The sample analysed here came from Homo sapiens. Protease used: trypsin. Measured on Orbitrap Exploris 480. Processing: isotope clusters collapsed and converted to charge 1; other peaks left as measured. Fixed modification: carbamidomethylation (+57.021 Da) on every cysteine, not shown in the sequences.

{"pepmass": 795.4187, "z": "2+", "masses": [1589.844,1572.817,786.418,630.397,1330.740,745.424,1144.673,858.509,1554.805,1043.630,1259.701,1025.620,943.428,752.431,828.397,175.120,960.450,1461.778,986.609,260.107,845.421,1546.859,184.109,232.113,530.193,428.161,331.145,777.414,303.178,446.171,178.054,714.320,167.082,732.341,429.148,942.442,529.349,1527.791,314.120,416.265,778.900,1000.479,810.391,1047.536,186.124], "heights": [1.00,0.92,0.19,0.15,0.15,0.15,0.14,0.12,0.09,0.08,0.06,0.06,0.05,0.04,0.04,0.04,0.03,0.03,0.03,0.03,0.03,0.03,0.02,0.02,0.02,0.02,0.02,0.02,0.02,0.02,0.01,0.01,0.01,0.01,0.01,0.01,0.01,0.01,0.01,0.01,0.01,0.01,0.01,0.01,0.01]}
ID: QMADTGKLN(deam)TLLQR (99%)
PTMs: deamidation on N9 | Calculated mass: 1588.8243 Da | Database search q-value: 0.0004 | Protein: Heterogeneous nuclear ribonucleoprotein U (HNRNPU, Q00839) | Observed mass: 1588.823 Da
Matched peaks:
175.120  y_1
186.124  GK internal
232.113  a_2
260.107  b_2
303.178  y_2
314.120  b_3-NH3
331.145  b_3
416.265  y_3
428.161  b_4-H2O
429.148  b_4-NH3
446.171  b_4
529.349  y_4
530.193  b_5-NH3
630.397  y_5
714.320  b_7-H2O
732.341  b_7
745.424  y_6
786.418  p-H2O++
828.397  b_8-NH3
845.421  b_8
858.509  y_7
942.442  b_9-H2O
943.428  b_9-NH3
960.450  b_9
986.609  y_8
1025.620  y_9-H2O
1043.630  y_9
1144.673  y_10
1259.701  y_11
1330.740  y_12
1461.778  y_13
1589.844  p